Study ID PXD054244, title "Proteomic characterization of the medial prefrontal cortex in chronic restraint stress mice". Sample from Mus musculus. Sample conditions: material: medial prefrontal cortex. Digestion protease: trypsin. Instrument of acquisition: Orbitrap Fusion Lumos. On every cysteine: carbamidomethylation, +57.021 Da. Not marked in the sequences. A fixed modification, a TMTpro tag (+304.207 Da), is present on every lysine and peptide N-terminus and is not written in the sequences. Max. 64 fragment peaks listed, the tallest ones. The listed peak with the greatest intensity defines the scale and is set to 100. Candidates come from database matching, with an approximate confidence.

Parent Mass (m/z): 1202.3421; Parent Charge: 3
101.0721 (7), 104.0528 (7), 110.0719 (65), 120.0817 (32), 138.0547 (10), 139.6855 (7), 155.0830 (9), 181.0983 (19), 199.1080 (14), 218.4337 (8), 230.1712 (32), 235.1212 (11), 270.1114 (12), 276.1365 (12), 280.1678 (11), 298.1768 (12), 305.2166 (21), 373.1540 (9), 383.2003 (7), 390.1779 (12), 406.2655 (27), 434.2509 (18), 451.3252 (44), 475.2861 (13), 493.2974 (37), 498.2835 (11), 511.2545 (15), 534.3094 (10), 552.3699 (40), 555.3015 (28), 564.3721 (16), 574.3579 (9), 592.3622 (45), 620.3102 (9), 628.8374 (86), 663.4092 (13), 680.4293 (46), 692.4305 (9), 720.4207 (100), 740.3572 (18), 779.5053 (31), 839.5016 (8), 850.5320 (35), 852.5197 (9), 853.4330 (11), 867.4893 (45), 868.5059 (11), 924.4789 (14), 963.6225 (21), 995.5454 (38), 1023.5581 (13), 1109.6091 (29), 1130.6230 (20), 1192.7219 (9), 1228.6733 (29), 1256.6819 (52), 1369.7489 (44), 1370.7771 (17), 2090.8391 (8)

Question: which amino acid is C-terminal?
Lysine (K).

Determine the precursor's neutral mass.
3604.004 Da, calculated as (m/z − 1.00728) × 3.

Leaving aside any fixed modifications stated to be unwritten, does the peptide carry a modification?
Negative.

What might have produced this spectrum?
#1 TSVQFQNFLPTVVHPGDLQTQLAVQTK - 0.99

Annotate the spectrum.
[(720.4207, "b(4)"), (110.0719, "immonium H"), (1256.6819, "b(8)"), (680.4293, "y(3)"), (867.4893, "b(5)"), (592.3622, "b(3)"), (451.3252, "y(1)"), (1369.7489, "b(9)"), (552.3699, "y(2)"), (995.5454, "b(6)"), (493.2974, "b(2)"), (850.5320, "y(5)"), (120.0817, "immonium F"), (779.5053, "y(4)"), (1109.6091, "b(7)"), (1228.6733, "a(8)"), (406.2655, "b(1)"), (305.2166, "tag ion"), (963.6225, "y(6)"), (181.0983, "int. PT-H2O"), (564.3721, "a(3)"), (511.2545, "int. PGDLQ"), (199.1080, "int. PT"), (663.4092, "y(3)-NH3"), (475.2861, "b(2)-H2O"), (298.1768, "int. PTV"), (270.1114, "int. PGD"), (390.1779, "int. FQN"), (276.1365, "int. QF"), (235.1212, "int. HP"), (280.1678, "int. PTV-H2O"), (534.3094, "int. PTVVH"), (574.3579, "b(3)-H2O"), (155.0830, "int. PG"), (692.4305, "a(4)"), (1192.7219, "y(8)"), (839.5016, "a(5)"), (101.0721, "immonium Q")]

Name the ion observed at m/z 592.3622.
The ion b(3) gives the peak at m/z 592.3622; it corresponds to the first 3 residues (TSV), charge 1+.